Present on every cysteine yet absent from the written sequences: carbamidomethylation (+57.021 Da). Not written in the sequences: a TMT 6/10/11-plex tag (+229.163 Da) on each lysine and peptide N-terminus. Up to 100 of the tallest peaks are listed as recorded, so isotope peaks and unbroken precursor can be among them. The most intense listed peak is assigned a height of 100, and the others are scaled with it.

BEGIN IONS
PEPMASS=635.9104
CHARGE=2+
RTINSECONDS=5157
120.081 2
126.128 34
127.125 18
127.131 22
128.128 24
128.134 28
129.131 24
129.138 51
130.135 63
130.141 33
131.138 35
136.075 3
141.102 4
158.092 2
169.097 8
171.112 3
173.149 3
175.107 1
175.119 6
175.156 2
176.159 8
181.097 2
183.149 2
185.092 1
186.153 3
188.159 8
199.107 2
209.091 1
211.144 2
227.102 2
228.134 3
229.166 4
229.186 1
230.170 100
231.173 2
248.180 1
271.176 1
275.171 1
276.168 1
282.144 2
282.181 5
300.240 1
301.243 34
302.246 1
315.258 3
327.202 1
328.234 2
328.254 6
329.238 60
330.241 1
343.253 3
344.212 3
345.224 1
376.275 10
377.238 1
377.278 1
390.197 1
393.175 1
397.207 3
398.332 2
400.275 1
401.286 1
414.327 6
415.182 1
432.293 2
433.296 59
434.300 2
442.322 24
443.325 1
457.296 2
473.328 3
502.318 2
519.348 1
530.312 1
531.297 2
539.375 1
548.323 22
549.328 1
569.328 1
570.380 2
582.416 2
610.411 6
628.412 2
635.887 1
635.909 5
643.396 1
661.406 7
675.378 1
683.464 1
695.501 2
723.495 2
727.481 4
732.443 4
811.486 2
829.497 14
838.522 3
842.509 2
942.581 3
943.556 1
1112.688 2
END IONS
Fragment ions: y1 +K at 376.28 | y2 +G at 433.30 | y3 +N(+0.98) at 548.32 | y4 +L at 661.41 | y5 +A at 732.44 | y6 +P at 829.50 | y7 +I at 942.58 | b1 +V at 329.24 | b2 +I at 442.32 | b3 +P at 539.38 | b4 +A at 610.41 | b5 +L at 723.50 | b6 +N(+0.98) at 838.52 | y3-H2O at 530.31 | y3-NH3 at 531.30 | y4-H2O at 643.40 | a1 at 301.24 | a2 at 414.33 | a4 at 582.42 | a5 at 695.50 | p++ at 635.91 | int PA-CO at 141.10 | int PA at 169.10 | int IP-CO at 183.15 | int IP at 211.14 | int IPA at 282.18 | int PALN(+0.98) at 397.21 | intact tag at 230.17 | reporter at 126.13 | reporter at 127.13 | reporter at 127.13 | reporter at 128.13 | reporter at 128.13 | reporter at 129.13 | reporter at 129.14 | reporter at 130.14 | reporter at 130.14 | reporter at 131.14 | intact tag M+1 at 231.17 | a1 M+1 at 302.25 | b1 M+1 at 330.24 | y1 M+1 at 377.28 | y2 M+1 at 434.30 | b2 M+1 at 443.33 | y3 M+1 at 549.33
Possible sequences: {"VIPALN(+0.98)GK": "50%", "VLPALN(+0.98)GK": "50%"}
The I/L forms fit the peaks equally well.

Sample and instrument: The protease used was trypsin. The mass spectrometer used was Q Exactive, with HCD as the fragmentation method.